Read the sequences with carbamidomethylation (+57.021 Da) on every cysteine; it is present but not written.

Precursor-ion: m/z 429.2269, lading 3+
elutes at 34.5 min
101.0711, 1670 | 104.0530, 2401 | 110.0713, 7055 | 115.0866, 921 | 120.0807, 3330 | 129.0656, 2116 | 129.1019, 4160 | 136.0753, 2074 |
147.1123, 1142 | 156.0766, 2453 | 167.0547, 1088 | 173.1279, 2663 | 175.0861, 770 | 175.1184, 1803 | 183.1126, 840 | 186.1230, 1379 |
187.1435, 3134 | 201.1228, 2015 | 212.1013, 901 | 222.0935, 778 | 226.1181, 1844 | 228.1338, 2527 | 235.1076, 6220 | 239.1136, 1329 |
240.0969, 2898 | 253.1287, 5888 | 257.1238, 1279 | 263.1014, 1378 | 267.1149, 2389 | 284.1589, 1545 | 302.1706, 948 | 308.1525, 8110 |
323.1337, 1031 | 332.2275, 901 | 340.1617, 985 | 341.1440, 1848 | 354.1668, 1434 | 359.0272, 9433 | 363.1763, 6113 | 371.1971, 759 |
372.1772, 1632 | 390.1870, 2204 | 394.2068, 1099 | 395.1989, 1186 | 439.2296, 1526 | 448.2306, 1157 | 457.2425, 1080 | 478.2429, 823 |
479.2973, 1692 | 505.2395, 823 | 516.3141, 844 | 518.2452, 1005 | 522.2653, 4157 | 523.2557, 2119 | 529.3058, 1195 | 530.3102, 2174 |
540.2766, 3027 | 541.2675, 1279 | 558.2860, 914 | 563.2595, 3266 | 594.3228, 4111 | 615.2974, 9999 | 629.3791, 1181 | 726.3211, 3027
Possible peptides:
1. QQTVTIPQHPH	0.99
Explained intensity: 41%
Fragment matches: 156.08 [y1], 253.13 [y2], 390.19 [y3], 518.25 [y4], 615.30 [y5], 308.15 [y5^2], 257.12 [b2], 457.24 [b4], 558.29 [b5], 372.18 [y3-H2O], 239.11 [b2-H2O], 240.10 [b2-NH3], 340.16 [b3-H2O], 341.14 [b3-NH3], 439.23 [b4-H2O], 540.28 [b5-H2O], 101.07 [a1], 284.16 [int(TVT-H2O)], 302.17 [int(TVT)], 363.18 [int(PQH)], 110.07 [Imm-H]

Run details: This sample is of Marchantia polymorpha origin. Conditions of this sample: run type: fraction series; material: thallus with rhizoids; pooled conditions: Tak-1, Tak-2, Mpfer-1, Mpmri-1; extract: strong cation exchange fractionation; fraction: SCX fraction 7. The sample was digested using trypsin. Peptides were fragmented with HCD and the spectra were recorded on Q Exactive Plus.